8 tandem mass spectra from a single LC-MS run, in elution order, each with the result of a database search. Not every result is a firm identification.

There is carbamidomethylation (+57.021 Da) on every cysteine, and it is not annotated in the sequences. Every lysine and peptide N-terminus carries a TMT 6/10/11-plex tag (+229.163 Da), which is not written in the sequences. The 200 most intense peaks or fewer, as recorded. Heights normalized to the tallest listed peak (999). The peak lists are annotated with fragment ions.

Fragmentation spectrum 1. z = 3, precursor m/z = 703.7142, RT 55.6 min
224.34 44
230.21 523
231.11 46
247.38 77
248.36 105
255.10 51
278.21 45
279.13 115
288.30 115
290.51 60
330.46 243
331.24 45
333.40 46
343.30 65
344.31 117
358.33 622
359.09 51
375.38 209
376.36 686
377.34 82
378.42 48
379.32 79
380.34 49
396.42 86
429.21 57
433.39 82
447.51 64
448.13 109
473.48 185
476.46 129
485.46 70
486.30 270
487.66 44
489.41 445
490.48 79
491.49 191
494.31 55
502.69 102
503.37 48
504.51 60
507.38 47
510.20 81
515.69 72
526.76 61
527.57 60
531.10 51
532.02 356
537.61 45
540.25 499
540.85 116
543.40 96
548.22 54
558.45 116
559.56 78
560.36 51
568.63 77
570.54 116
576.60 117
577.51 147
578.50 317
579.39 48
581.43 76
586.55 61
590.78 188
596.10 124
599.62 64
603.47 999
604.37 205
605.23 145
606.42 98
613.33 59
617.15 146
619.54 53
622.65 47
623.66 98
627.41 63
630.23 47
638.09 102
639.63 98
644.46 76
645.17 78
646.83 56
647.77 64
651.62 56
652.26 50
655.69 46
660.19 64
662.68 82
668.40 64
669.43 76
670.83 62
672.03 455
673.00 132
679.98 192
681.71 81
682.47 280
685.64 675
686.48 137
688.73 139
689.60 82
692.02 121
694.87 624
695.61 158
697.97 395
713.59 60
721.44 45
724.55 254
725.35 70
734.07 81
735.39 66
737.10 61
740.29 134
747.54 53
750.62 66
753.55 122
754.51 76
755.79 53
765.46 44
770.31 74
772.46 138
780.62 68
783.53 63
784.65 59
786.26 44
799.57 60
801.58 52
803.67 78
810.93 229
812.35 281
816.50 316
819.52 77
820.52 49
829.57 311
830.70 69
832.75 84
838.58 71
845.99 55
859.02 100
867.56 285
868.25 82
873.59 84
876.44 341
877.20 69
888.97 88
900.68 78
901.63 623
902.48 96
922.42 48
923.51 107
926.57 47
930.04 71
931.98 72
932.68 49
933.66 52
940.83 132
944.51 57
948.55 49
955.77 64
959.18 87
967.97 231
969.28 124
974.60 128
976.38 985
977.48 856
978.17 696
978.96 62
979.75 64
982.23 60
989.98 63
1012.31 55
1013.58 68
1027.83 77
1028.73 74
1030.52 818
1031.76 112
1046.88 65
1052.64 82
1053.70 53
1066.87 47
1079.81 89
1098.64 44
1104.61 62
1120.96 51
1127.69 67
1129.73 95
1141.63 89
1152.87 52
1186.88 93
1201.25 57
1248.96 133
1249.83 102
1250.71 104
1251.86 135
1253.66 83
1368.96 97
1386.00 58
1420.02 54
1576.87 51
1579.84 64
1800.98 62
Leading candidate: no confident match

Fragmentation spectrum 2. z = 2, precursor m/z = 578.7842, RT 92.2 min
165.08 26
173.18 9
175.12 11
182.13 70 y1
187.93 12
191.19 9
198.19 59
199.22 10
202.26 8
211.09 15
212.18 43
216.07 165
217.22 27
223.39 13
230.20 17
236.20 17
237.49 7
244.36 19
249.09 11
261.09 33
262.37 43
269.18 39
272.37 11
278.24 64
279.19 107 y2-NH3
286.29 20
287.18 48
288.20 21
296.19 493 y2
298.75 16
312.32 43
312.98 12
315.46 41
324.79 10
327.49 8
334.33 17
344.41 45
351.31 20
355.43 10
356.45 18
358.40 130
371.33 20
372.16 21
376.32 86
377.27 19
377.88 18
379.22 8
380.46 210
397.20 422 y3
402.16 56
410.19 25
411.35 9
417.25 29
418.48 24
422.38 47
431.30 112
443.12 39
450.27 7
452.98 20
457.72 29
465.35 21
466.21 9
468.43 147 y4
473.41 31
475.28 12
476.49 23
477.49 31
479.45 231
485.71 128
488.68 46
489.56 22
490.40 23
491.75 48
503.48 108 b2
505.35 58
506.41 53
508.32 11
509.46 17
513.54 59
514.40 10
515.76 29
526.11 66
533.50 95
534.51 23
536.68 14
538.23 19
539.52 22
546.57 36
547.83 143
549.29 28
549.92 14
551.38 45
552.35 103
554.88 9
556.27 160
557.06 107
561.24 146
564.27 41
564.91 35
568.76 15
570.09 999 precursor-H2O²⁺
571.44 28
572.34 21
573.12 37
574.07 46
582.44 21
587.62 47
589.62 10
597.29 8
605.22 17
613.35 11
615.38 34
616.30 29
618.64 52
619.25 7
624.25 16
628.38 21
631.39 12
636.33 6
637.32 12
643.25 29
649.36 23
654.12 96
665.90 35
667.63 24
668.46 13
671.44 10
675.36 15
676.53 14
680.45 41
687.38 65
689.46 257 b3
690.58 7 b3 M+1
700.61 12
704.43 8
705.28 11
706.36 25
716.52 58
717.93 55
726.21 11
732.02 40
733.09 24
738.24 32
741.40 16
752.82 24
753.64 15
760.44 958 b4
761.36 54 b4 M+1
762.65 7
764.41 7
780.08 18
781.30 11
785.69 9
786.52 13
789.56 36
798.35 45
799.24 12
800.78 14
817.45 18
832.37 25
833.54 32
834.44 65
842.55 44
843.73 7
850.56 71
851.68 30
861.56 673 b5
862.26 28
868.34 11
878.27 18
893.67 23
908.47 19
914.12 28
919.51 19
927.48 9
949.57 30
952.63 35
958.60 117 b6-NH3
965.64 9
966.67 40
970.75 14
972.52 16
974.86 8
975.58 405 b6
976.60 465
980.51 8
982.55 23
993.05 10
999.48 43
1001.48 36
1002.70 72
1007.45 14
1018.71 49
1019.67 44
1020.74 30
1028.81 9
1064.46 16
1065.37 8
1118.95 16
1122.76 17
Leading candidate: SWWATNY
Probability: 95%
Mods: only the fixed ones
Precursor mass error: -1.2 ppm
Peptide ends: one end was not made by the enzyme
Order not fixed by the main ion series: S1-W2

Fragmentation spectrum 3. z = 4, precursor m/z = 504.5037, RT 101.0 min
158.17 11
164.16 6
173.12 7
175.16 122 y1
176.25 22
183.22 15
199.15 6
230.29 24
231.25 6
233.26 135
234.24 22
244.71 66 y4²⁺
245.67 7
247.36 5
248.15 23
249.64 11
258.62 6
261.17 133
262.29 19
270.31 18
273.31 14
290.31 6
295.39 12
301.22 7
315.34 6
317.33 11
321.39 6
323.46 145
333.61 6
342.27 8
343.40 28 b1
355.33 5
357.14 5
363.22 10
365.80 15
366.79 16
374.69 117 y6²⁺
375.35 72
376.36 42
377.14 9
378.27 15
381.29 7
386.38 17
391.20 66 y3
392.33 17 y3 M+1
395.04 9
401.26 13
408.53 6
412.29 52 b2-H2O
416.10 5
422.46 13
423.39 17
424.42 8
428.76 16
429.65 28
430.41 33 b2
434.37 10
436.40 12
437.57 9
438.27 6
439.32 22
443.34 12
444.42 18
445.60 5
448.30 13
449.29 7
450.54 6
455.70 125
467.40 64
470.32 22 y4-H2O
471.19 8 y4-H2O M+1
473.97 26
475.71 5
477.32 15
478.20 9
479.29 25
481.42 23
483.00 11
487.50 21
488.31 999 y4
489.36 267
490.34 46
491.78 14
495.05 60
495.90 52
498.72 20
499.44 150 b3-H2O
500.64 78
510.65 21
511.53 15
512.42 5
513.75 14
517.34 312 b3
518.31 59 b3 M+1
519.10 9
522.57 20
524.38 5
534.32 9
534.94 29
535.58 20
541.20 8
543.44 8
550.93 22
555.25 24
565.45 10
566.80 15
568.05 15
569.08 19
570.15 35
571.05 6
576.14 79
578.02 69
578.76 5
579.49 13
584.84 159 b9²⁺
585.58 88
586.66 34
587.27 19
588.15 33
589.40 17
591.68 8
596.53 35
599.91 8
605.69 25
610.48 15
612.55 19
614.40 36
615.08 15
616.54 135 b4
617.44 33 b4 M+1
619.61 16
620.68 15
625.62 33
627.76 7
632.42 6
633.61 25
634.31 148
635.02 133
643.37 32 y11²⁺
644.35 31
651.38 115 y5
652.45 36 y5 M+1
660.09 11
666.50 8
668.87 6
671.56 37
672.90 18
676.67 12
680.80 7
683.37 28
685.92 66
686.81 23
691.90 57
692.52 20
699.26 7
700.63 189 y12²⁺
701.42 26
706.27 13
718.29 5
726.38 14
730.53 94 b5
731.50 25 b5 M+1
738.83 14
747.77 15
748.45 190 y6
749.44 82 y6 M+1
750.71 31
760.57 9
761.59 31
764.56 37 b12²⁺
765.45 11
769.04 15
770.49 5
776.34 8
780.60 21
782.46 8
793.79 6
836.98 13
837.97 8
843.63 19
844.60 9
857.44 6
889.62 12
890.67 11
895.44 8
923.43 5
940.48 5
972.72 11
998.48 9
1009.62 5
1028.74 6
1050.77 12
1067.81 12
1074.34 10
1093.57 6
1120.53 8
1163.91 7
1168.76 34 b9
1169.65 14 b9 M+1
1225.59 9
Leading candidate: LSSVNLESAVPYPTDR with a calcium ion in place of two protons (+37.947 Da); the site is not settled
Probability: 90%

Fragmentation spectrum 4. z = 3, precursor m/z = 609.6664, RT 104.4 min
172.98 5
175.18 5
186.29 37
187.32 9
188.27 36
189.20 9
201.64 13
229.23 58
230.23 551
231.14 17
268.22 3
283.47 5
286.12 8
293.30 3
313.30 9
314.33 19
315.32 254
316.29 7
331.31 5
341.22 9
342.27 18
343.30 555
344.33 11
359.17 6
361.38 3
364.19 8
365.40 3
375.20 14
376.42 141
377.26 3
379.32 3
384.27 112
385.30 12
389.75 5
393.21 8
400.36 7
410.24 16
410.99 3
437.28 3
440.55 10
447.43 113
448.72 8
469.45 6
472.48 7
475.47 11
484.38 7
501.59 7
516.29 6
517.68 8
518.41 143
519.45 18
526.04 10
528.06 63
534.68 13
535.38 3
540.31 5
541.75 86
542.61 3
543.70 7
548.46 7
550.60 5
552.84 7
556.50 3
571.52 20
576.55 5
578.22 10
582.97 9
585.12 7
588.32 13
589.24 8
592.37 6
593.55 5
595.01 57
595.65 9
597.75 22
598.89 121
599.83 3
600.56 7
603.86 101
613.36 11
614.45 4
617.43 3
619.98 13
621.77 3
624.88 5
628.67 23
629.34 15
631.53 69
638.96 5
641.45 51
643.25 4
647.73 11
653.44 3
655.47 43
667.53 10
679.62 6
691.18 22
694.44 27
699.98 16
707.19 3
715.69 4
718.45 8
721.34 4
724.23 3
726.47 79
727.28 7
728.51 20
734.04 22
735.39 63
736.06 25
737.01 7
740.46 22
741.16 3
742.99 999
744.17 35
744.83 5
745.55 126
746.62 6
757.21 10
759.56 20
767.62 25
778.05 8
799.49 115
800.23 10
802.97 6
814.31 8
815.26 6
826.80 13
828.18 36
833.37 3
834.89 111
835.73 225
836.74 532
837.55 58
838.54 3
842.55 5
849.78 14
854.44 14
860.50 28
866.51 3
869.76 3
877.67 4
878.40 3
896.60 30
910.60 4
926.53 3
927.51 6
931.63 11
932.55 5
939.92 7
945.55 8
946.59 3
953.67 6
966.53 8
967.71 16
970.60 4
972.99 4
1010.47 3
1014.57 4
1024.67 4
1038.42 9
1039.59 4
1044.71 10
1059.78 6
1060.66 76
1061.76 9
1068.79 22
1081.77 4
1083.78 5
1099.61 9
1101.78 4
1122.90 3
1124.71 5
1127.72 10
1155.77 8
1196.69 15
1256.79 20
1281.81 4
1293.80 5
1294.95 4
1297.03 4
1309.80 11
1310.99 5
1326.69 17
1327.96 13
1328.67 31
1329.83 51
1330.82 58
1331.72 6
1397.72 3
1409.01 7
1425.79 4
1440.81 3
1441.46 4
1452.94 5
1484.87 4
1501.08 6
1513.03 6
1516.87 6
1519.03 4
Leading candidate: unknown

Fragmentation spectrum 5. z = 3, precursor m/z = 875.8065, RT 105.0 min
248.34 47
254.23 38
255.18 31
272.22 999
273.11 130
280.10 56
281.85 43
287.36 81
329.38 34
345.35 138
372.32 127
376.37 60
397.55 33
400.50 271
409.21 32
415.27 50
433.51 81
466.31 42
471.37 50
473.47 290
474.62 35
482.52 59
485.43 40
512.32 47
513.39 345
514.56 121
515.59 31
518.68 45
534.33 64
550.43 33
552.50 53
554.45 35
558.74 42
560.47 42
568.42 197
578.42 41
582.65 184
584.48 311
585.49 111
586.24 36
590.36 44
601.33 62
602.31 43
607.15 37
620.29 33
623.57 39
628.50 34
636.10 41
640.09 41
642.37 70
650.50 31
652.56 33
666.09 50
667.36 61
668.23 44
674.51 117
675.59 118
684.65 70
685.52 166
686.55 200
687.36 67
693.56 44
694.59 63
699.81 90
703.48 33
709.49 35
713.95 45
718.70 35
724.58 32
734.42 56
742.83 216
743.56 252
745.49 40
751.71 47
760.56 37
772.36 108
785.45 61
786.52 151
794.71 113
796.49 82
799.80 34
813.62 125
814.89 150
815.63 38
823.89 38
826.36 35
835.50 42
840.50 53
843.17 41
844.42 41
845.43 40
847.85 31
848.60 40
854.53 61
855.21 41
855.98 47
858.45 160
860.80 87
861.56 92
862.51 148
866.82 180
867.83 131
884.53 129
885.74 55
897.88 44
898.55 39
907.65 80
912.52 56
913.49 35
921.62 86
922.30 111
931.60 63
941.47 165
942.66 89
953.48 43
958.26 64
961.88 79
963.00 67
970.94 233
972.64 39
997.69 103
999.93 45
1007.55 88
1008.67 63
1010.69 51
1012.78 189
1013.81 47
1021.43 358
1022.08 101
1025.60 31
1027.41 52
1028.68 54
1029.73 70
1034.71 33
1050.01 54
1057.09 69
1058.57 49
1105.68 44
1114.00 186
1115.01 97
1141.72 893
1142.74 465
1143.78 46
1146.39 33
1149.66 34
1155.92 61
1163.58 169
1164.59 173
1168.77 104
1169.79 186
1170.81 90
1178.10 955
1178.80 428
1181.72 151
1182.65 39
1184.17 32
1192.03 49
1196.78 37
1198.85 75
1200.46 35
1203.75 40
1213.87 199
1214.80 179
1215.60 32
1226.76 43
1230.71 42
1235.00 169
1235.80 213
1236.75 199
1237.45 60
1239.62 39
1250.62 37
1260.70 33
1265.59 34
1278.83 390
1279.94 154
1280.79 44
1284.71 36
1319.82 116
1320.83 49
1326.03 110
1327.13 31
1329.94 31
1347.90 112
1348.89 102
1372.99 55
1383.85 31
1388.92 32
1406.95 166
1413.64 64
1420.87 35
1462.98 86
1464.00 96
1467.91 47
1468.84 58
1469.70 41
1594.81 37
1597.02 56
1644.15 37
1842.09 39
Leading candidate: not identified

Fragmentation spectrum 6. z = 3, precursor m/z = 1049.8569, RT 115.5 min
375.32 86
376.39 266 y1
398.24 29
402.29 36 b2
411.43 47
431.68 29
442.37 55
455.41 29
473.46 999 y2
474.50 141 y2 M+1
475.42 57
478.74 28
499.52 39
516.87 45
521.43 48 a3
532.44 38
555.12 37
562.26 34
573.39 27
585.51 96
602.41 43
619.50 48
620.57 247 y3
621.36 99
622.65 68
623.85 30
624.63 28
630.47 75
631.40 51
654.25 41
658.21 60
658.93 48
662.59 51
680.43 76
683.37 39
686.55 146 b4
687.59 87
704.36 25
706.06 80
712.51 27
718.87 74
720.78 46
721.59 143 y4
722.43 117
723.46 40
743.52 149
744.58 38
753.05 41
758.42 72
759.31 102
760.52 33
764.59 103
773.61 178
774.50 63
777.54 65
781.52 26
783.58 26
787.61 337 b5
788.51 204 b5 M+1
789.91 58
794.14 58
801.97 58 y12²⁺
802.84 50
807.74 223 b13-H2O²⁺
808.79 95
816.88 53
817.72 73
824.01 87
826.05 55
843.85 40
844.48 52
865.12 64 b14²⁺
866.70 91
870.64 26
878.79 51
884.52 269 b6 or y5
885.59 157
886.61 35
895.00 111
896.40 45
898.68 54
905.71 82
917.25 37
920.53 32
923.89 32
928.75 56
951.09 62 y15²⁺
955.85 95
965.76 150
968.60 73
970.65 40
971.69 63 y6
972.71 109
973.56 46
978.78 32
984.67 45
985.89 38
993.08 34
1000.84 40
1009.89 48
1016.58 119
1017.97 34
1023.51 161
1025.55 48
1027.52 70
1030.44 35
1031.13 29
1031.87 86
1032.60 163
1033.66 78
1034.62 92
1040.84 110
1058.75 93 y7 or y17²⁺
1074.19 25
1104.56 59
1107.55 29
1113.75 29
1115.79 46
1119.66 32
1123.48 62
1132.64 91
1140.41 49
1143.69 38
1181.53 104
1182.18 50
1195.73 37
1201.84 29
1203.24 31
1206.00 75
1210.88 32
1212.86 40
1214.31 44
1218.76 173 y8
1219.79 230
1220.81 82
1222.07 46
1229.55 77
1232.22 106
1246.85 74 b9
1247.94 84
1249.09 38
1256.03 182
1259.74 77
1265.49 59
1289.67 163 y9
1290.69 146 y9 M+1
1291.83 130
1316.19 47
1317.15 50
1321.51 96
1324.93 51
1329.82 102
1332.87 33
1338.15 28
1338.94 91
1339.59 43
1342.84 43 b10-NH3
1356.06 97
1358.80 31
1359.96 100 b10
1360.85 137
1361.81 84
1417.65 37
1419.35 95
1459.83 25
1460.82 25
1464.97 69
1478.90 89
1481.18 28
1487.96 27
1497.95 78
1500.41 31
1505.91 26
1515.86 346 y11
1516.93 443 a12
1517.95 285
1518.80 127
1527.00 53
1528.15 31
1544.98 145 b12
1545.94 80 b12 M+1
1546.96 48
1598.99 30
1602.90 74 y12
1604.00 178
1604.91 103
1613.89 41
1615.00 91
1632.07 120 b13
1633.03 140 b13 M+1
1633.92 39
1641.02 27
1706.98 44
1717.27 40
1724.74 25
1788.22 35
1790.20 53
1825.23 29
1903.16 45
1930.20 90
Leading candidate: ATFHTPFSQLGQSPEACSSYTFPK as its M+1 isotope
Probability: 40%
Close rivals: ATFHTPFSQLGQ[Deamidated]SPEACSSYTFPK (30%); ATFHTPFSQ[Deamidated]LGQSPEACSSYTFPK (15%)

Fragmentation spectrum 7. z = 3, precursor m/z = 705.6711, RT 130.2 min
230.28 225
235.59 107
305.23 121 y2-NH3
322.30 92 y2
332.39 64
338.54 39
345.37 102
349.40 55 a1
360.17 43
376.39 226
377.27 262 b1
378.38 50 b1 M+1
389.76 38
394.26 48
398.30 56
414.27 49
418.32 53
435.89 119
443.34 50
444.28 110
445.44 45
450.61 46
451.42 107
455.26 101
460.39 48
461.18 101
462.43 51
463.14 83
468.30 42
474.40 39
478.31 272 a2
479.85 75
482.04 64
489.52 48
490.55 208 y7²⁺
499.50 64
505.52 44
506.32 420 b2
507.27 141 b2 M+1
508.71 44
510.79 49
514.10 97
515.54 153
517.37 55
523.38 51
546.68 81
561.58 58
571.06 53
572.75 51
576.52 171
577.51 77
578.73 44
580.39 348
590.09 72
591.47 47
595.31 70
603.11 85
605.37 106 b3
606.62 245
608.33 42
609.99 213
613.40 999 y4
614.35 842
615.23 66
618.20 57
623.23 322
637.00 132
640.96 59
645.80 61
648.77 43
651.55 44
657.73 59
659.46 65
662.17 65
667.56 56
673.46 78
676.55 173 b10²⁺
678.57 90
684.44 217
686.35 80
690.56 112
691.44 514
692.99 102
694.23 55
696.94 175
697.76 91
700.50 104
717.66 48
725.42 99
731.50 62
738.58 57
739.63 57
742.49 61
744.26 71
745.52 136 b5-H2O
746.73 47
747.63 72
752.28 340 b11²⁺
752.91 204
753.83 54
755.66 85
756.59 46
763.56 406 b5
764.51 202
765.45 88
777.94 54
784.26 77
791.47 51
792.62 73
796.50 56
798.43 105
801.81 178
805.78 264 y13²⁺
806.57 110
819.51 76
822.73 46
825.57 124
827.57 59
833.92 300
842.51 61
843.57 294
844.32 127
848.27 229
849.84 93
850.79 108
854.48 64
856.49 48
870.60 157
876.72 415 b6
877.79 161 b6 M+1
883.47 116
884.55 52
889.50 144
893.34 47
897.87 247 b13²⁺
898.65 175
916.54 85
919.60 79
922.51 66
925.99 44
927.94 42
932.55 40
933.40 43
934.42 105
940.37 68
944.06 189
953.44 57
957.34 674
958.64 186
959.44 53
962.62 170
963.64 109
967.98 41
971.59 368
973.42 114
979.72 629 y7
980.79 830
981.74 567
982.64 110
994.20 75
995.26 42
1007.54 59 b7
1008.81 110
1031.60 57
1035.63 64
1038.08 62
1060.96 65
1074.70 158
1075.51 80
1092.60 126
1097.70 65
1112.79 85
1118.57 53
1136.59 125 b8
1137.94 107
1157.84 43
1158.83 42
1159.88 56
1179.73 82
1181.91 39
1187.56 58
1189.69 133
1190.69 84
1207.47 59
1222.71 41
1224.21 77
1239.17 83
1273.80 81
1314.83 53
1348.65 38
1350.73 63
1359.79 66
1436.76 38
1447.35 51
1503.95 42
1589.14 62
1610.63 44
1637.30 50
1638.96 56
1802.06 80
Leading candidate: FEVTGLMENTEYQFR with a sodium ion in place of a proton (+21.982 Da) (unlocalised)
Probability: 90%

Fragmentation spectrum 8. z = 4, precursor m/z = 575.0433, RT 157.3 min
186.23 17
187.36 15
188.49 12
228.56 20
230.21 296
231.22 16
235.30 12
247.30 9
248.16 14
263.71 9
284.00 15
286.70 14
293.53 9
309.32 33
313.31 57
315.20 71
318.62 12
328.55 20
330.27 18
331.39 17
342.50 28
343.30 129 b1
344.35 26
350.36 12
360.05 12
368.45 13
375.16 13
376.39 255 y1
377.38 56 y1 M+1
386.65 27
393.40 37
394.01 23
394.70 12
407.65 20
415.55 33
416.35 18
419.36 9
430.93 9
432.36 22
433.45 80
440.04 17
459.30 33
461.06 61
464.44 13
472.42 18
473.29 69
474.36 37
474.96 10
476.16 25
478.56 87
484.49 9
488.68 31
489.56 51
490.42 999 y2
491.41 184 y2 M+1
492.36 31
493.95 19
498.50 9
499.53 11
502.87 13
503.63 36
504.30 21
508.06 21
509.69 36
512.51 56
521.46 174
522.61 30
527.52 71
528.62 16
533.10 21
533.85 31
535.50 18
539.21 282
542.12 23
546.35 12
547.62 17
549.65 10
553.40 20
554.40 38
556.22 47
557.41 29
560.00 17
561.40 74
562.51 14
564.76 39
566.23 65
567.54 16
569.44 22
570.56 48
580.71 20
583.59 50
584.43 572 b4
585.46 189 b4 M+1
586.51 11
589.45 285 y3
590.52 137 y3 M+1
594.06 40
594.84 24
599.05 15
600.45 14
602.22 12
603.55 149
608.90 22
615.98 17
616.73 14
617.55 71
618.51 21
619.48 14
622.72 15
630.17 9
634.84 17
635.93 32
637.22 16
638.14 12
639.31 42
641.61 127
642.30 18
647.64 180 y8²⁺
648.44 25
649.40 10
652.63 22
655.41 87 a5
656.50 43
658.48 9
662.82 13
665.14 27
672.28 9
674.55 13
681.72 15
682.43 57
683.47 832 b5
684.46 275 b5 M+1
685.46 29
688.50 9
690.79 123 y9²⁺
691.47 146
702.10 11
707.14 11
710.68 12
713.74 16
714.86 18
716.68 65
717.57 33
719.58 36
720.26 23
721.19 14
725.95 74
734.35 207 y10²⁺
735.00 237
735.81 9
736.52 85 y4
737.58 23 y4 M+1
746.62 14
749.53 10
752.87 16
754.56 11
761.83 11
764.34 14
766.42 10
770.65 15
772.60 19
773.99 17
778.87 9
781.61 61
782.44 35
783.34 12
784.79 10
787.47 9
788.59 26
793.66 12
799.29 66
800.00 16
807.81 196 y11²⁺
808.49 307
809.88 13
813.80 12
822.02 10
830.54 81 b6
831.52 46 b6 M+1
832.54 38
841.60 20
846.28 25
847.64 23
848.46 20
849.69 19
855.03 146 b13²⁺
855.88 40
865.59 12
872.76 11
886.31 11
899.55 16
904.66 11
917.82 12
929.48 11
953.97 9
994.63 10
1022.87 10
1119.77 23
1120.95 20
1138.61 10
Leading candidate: LPSGVFSSDFQEFVNK with a calcium ion in place of two protons (+37.947 Da); the site is not settled
Probability: 90%

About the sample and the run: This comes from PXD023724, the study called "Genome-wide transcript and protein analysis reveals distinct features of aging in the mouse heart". Sample origin: Mus musculus. Conditions of this sample: strain: Diversity Outbred; material: heart; mixed in run: 10 mice of ages 6, 12 and 18 months, both sexes. The peptides result from digestion with trypsin. For these measurements the instrument was Orbitrap Fusion and fragmentation was done by CID. Fragments were measured at unit resolution, so match them within 0.5 m/z.